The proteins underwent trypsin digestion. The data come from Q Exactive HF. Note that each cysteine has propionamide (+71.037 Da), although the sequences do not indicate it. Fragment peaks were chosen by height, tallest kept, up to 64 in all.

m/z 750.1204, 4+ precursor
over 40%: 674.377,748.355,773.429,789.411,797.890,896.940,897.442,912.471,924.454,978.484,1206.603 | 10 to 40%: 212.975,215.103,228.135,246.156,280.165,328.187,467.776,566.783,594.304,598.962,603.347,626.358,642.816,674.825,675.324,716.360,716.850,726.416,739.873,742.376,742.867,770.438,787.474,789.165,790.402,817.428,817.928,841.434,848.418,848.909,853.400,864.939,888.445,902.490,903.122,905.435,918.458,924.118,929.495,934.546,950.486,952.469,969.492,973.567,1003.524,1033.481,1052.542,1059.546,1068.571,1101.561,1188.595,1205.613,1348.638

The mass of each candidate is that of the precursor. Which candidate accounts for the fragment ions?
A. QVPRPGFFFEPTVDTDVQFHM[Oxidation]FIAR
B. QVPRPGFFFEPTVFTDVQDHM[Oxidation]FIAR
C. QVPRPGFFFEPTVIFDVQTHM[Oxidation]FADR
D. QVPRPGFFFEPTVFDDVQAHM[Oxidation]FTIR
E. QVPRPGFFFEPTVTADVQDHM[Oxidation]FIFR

B, which is QVPRPGFFFEPTVFTDVQDHM[Oxidation]FIAR.

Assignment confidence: very strong
Fragment annotation:
228.135: b2
246.156: y2
566.783: y9^2+
594.304: b10-H2O^2+
674.825: y11^2+
716.360: y12-CH4SO^2+
748.355: y12^2+
790.402: y6
797.890: y13^2+
841.434: y7-CH4SO
848.418: y14^2+
864.939: y15-CH4SO^2+
896.940: y15^2+
897.442: y15^2+ iso1
905.435: y7
912.471: b8-NH3
924.118: y23^3+
924.454: b16-H2O^2+
929.495: b8
952.469: y16-H2O^2+
969.492: y8-CH4SO
1033.481: y8
1059.546: b9-NH3
1188.595: b10-NH3
1205.613: b10
1348.638: y11
Likely interfering peptide: RADVLAFPSSGFTDLAEIVSR (3+), giving y5 603.347, b7 773.429, y7 787.474, y8 902.490